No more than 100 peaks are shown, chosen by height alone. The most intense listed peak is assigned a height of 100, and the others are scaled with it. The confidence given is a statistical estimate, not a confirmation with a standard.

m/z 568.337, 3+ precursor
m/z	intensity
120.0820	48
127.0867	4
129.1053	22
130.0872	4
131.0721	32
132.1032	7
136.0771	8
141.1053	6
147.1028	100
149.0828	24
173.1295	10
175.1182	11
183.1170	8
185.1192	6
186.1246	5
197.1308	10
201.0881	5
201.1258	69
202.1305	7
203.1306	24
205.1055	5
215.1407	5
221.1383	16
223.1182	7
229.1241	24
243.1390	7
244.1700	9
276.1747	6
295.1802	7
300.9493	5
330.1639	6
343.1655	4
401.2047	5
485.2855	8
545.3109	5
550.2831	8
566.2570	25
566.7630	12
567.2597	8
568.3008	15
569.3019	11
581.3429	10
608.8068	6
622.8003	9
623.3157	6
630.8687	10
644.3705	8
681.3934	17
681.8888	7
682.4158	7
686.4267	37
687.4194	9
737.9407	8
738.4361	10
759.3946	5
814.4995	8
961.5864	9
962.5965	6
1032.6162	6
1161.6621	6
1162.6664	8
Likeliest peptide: DLITVEAFKPILSTR, probability 99%
Elemental formula: C78H131N19O23
Calculated monoisotopic mass: 1701.9665 Da
Share of listed intensity explained: 36%
Bond coverage: 9 of 14
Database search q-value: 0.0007
Neutral mass: 1701.989 Da
Peak annotations:
120.0820  immonium F
175.1182  y1
201.1258  a2
202.1305  a2 13C
330.1639  TVE internal
401.2047  TVEA internal
581.3429  y10^2
630.8687  y11^2
681.3934  y12^2
681.8888  y12^2 13C
686.4267  y6
737.9407  y13^2
738.4361  y13^2 13C
814.4995  y7
961.5864  y8
962.5965  y8 13C
1032.6162  y9
1161.6621  y10
1162.6664  y10 13C

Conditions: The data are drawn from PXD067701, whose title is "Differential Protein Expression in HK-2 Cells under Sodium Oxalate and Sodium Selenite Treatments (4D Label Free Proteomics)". Sample species: Homo sapiens. The sample: strain: HK-2; material: cells. Protease for the digest: trypsin. Acquisition: HCD on Q Exactive.